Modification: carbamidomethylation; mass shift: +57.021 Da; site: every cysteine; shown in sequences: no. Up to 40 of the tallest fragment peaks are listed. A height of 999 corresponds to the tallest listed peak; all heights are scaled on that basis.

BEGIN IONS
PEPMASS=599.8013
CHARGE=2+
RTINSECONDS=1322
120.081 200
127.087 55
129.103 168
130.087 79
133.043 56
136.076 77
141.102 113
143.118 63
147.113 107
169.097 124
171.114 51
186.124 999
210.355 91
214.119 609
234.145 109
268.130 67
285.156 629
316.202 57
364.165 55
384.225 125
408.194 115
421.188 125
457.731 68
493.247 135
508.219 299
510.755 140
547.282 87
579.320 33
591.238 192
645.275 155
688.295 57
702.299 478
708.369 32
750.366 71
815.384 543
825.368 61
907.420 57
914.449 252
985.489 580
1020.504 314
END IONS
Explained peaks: y1-18 (129.103); y1-17 (130.087); imm C(cam) (133.043); int. VA-28 (143.118); y1 (147.113); int. VA (171.114); a2 (186.124); b2 (214.119); b3-17 (268.130); b3 (285.156); y3 (364.165); b4 (384.225); y8^2 (408.194); y4 (421.188); y9^2 (457.731); y10^2 (493.247); y5 (508.219); y6 (645.275); y7 (702.299); y8 (815.384); y9 (914.449); y10 (985.489)
Suggested sequence: NVAVLGHSGCGK
Certainty: 99%
PTMs: only the fixed ones
Calculated mass: 1197.5924 Da
Share of listed intensity explained: 75%
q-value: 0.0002
From protein: Elongation factor G (EF-G) (fusA1, Q18CA6)
Location: 11-22
Taxon: Clostridioides difficile

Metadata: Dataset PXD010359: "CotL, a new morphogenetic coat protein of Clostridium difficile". Organism of origin: Clostridioides difficile 630. Sample details: strain: 630; material: spores; extract: total spore proteins, urea 8 M. Enzymatic digestion was performed using trypsin. Setup: Q Exactive HF, HCD.